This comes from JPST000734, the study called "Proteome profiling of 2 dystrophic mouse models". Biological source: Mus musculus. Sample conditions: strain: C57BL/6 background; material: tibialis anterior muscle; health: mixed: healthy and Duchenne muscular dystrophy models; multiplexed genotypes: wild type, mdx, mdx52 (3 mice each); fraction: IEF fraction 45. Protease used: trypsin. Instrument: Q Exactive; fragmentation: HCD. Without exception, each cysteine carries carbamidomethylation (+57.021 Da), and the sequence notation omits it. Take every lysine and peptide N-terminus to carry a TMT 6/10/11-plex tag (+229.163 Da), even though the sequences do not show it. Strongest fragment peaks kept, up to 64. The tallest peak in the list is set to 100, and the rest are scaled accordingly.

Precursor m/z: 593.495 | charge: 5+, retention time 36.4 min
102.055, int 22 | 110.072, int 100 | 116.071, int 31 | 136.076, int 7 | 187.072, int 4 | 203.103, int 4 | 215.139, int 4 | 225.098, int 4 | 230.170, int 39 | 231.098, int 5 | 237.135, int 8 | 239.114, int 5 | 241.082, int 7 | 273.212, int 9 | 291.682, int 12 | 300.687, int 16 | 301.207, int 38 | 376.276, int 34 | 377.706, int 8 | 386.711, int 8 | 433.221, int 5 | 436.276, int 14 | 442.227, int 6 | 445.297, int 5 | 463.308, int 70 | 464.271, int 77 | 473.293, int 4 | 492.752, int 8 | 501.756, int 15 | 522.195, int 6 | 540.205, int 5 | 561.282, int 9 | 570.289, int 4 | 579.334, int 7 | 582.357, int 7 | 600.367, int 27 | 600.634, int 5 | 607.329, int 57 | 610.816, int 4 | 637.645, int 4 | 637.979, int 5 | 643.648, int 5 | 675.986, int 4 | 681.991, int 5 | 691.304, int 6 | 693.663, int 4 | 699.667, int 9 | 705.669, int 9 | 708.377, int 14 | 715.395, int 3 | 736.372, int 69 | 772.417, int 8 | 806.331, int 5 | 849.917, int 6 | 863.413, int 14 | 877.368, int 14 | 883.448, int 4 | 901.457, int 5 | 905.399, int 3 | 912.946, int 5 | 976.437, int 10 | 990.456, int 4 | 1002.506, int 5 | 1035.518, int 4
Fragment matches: {"y1": 376.28, "y2": 463.31, "y3": 600.37, "y3²⁺": 300.69, "y4": 715.40, "y5": 772.42, "y5²⁺": 386.71, "y6": 901.46, "y7": 1002.51, "y7²⁺": 501.76, "y8²⁺": 570.29, "y13³⁺": 600.63, "y14³⁺": 643.65, "y15³⁺": 681.99, "y16³⁺": 705.67, "b1": 301.21, "b2": 464.27, "b3": 607.33, "b4": 736.37, "b7": 1035.52, "b12²⁺": 863.41, "b13²⁺": 912.95, "y2-H2O": 445.30, "y3-H2O": 582.36, "y3-H2O²⁺": 291.68, "y5-H2O²⁺": 377.71, "y6-H2O": 883.45, "y6-H2O²⁺": 442.23, "y7-H2O²⁺": 492.75, "y8-H2O²⁺": 561.28, "y9-H2O²⁺": 610.82, "a1": 273.21, "a2": 436.28, "a3": 579.33, "a4": 708.38, "int AD": 187.07, "int TE-CO": 203.10, "int HS": 225.10, "int TE": 231.10, "int VH": 237.14, "int HT": 239.11, "int ERF": 433.22, "imm E": 102.06, "imm H": 110.07, "imm Y": 136.08, "tag ion": 230.17}
Proposed peptide: AYE(me)EIADEERFEVHTEGDHSK [fairly high]
Modifications: methylation on E3
Elemental formula: C123[13C]8H197N31[15N]2O45
Theoretical neutral mass: 2962.4350 Da
Share of listed intensity explained: 86%
Backbone bonds with an ion: 17 of 20
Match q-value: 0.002
Protein's organism: Mus musculus